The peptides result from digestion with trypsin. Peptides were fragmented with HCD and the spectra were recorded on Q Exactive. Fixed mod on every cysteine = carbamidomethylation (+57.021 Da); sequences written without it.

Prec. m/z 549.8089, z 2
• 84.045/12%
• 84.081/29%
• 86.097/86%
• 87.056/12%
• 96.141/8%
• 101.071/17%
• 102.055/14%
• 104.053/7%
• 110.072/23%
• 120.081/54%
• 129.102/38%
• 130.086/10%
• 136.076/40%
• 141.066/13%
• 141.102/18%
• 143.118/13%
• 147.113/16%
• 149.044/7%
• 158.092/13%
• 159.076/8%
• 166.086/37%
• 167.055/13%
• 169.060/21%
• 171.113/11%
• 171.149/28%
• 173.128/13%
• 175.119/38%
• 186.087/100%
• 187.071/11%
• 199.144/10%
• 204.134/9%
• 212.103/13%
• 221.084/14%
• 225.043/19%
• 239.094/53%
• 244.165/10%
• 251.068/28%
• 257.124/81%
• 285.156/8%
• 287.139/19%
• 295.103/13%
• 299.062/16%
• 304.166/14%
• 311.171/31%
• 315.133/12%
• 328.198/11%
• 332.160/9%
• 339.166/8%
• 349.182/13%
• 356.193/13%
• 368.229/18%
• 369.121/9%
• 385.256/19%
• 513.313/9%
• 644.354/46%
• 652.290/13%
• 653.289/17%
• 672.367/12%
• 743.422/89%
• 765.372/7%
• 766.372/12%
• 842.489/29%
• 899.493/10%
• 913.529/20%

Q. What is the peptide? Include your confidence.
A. ANAVVMQPIR [99%]

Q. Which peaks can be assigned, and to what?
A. 84.045 = imm. Q-NH3 | 86.097 = imm. L/I | 87.056 = imm. N | 101.071 = imm. Q | 104.053 = imm. M | 143.118 = internal-AV-CO | 158.092 = a2 | 169.060 = b2-NH3 | 171.113 = internal-AV | 171.149 = internal-VV-CO | 175.119 = y1 | 186.087 = b2 | 199.144 = internal-VV | 257.124 = b3 | 285.156 = internal-NAV | 328.198 = a4 | 339.166 = b4-NH3 | 356.193 = b4 | 368.229 = y3-NH3 | 385.256 = y3 | 513.313 = y4 | 644.354 = y5 | 743.422 = y6 | 842.489 = y7 | 913.529 = y8

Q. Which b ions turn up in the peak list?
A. b2, b3 and b4.